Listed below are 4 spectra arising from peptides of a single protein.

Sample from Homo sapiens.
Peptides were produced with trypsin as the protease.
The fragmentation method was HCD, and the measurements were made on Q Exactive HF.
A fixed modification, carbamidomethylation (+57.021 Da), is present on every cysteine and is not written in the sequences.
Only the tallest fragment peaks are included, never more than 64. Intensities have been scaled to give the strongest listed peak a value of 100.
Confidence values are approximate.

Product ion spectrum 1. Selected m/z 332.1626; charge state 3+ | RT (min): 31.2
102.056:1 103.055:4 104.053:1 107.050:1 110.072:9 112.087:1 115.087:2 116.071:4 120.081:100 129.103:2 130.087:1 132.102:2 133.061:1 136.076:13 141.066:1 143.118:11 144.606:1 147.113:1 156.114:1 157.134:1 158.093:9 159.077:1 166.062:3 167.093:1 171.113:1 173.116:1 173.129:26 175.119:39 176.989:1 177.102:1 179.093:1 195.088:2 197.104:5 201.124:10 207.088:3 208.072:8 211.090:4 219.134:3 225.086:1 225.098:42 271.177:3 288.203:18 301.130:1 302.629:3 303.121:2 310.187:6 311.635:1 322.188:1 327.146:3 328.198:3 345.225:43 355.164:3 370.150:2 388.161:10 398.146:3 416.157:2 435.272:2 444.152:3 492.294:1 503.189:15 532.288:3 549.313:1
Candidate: SHYDFGLR 99%
Annotation: [(110.07, "imm. H"), (112.09, "imm. R-17"), (120.08, "imm. F"), (136.08, "imm. Y"), (143.12, "int. GL-28"), (144.61, "y2^2+"), (158.09, "y1-17"), (171.11, "int. GL"), (173.12, "y3^2+"), (175.12, "y1"), (197.10, "a2"), (207.09, "b2-18"), (225.10, "b2"), (271.18, "y2-17"), (288.20, "y2"), (301.13, "int. HY"), (328.20, "y3-17"), (345.23, "y3"), (370.15, "b3-18"), (388.16, "b3"), (416.16, "int. HYD"), (492.29, "y4"), (503.19, "b4")]

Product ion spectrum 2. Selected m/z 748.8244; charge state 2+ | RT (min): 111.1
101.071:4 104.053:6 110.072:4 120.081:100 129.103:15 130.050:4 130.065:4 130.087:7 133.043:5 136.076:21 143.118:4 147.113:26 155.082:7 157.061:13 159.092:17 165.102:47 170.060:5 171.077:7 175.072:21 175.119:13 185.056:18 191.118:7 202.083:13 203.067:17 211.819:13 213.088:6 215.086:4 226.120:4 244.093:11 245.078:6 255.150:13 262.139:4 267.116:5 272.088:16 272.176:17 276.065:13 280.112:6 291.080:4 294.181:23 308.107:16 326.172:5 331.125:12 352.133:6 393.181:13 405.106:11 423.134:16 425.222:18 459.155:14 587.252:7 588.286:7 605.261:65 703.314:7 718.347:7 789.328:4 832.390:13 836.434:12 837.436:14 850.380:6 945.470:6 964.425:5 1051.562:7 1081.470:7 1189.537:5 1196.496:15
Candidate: FCDEINLPDMDK 99%
Annotation: [(104.05, "imm. M"), (120.08, "imm. F"), (129.10, "y1-18"), (130.09, "y1-17"), (133.04, "imm. C(cam)"), (147.11, "y1"), (262.14, "y2"), (280.11, "a2"), (308.11, "b2"), (326.17, "int. LPD"), (393.18, "y3"), (405.11, "int. CDE"), (423.13, "b3"), (459.16, "int. PDMD"), (587.25, "y5-18"), (605.26, "y5"), (718.35, "y6"), (832.39, "y7"), (945.47, "y8"), (1189.54, "y10")]

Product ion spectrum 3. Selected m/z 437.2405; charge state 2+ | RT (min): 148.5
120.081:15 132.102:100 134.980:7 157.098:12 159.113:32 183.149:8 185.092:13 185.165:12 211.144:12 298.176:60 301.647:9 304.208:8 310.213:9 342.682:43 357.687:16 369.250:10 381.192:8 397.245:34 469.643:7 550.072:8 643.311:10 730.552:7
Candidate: SPLVMDVL 99%
Annotation: [(132.10, "y1"), (157.10, "a2"), (183.15, "int. PL-28"), (185.09, "b2"), (211.14, "int. PL"), (298.18, "b3"), (310.21, "int. PLV"), (369.25, "a4"), (397.25, "b4"), (643.31, "b6")]

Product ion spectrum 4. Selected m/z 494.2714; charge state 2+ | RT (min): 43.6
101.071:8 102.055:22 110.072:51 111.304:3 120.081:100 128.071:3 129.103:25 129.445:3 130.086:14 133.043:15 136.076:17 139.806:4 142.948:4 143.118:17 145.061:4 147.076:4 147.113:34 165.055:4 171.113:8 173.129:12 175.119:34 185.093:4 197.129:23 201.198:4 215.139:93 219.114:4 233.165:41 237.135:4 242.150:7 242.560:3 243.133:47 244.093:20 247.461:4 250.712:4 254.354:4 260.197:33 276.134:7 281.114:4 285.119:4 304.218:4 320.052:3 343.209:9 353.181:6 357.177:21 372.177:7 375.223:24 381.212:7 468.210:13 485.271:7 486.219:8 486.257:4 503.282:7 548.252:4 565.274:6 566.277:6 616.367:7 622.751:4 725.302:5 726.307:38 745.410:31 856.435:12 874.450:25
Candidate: LEELQDLK 99%
Annotation: [(101.07, "imm. Q"), (102.06, "imm. E"), (129.10, "y1-18"), (130.09, "y1-17"), (147.11, "y1"), (215.14, "a2"), (243.13, "b2"), (260.20, "y2"), (357.18, "int. LQD"), (372.18, "b3"), (375.22, "y3"), (485.27, "prec-18^2+"), (486.22, "int. ELQD"), (486.26, "y4-17"), (503.28, "y4"), (616.37, "y5"), (745.41, "y6"), (856.44, "y7-18"), (874.45, "y7")]

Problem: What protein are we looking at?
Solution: Cytoplasmic dynein 1 heavy chain 1 (DYNC1H1, Q14204).